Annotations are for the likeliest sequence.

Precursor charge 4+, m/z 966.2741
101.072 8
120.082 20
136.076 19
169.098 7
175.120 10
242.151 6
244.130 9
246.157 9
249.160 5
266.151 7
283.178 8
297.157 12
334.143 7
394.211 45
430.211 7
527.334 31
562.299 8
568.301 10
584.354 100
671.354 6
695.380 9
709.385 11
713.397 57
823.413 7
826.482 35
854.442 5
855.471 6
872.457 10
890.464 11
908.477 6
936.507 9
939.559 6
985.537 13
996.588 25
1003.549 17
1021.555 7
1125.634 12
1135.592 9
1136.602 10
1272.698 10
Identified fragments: 584.354 y6, 713.397 y7, 394.211 int. PPAQ, 826.482 y8, 527.334 y5, 996.588 y10, 120.082 imm F, 136.076 imm Y, 1003.549 b9-H2O, 297.157 int. PAQ, 1125.634 y11, 709.385 y13-H2O^2+, 890.464 b8-H2O, 1272.698 y12, 175.120 y1, 695.380 y7-H2O, 246.157 y2, 101.072 imm Q, 562.299 int. PPAQPA, 430.211 int. PAFN, 169.098 int. PA, 334.143 int. FEG, 1021.555 b9, 266.151 int. PPA, 242.151 int. LQ, 908.477 b8, 939.559 y9, 671.354 int. PAFNLQ, 249.160 a2
Matches:
#1 YLSLQTTTLPPAQPAFNLQALGTYFEGLLEGPALAR: probable, 90%
Modifications: none | Elemental formula: C179H277N43O52 | Monoisotopic mass: 3861.0353 Da | Error: +8.3 ppm | Share of listed intensity explained: 84% | Cleavages seen: 12 of 35 | From protein: Protein PML (PML, P29590) | Protein positions: 826-861 | Species: Homo sapiens | Residues the ladder does not order: Y1-T8, P10-Y24, P32-L34

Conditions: The biological source of the sample is Homo sapiens. Peptides were produced with trypsin as the protease. Fragmentation used: HCD.